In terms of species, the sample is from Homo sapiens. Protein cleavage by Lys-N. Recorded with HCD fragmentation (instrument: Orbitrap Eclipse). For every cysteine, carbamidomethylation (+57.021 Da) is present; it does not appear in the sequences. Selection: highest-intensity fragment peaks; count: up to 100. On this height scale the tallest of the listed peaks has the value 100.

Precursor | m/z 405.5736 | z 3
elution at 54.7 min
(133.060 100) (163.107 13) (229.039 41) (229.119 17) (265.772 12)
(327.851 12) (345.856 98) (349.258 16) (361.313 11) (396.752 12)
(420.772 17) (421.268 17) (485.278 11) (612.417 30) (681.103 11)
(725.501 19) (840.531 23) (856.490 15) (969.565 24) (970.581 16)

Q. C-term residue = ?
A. Asparagine, i.e. N.

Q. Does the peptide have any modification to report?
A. Modifications to report: none.

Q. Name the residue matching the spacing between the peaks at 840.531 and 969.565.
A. Gap 129.034: glutamate (E), residue mass 129.043.

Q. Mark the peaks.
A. 133.060 y1, 612.417 b5, 969.565 b8, 840.531 b7, 725.501 b6, 229.119 y2-NH3, 420.772 b7^2+

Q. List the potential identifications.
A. KRTLLIDELN, confident

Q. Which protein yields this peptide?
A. Anillin (ANLN, Q9NQW6), residues 769 to 778.